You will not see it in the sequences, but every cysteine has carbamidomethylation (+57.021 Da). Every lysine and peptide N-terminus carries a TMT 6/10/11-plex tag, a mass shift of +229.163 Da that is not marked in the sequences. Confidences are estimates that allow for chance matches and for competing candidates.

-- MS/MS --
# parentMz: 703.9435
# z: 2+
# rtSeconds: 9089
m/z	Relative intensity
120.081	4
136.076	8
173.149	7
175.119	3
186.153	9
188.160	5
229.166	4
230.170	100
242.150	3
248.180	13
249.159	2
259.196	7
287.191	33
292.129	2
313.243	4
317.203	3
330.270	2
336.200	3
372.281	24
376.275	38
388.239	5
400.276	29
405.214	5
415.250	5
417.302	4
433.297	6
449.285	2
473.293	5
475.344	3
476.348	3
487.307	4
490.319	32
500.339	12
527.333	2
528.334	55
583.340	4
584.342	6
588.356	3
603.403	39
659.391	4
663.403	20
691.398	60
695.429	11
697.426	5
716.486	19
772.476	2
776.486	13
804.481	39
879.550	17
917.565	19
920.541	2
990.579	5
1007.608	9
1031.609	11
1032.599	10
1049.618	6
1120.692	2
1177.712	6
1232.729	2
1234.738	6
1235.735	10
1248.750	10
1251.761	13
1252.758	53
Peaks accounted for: {"230.170": "cleaved tag", "691.398": "b4", "528.334": "b3", "603.403": "y3", "804.481": "b5", "376.275": "y1", "287.191": "b1", "490.319": "y2", "400.276": "b2", "372.281": "a2", "663.403": "a4", "716.486": "y4", "917.565": "b6", "879.550": "y5", "776.486": "a5", "500.339": "a3", "695.429": "parent-NH3^2", "1031.609": "b7", "1007.608": "y6", "136.076": "imm. Y", "259.196": "a1", "990.579": "y6-NH3", "405.214": "LQY internal", "473.293": "y2-NH3", "242.150": "LQ internal", "1120.692": "y7", "292.129": "QY internal"}
Possible sequences: {"GLQYILNK": 0.99}
PTMs: only the fixed ones
Formula: C60[13C]8H113N13[15N]2O16
Calculated monoisotopic mass: 1405.8699 Da
Bond coverage: 7 of 7
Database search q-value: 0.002
Peptide ends: one end was not made by the enzyme
Order not fixed by the main ion series: none

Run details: The sample is from Homo sapiens. Proteogenomic study of lung adenocarcinoma in never-smokers lacking EGFR and ALK alterations, integrating genome, transcriptome and TMT-based proteome and phosphoproteome of tumors and adjacent normal tissue. Tumors were classified into proliferation, immune, angiogenesis and metabolism subgroups with distinct outcomes. Each run is one high-pH fraction of a TMT 10-plex set mixing several patients' samples. Recorded for this sample: material: lung tissue; clinical group: never-smoker lung adenocarcinoma without EGFR or ALK alteration; extract: tryptic peptides, high-pH reversed-phase fraction, global proteome; fraction: 4. Proteolysis was carried out with trypsin. Precursors were fragmented using HCD; instrument: Q Exactive.